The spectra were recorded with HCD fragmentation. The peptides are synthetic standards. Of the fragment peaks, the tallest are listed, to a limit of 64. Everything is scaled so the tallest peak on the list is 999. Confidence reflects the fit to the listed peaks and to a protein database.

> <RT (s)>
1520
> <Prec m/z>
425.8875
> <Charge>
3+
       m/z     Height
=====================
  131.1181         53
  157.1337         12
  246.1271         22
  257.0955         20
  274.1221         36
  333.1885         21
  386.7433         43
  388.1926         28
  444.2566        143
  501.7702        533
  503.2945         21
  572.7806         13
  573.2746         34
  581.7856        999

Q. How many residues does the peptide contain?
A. 11 residues.

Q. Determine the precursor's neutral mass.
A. A neutral mass of 1274.641 Da follows from (m/z − 1.00728) × 3.

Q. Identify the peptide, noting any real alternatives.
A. {"LC(+57.02)DDRLGLASR": 0.99}

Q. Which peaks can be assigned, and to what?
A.
333.1885 → y3
503.2945 → y5
386.7433 → y7++
444.2566 → y8++
501.7702 → y9++
581.7856 → y10++
388.1926 → y10+++
274.1221 → b2
572.7806 → y10-H2O++
573.2746 → y10-NH3++
246.1271 → a2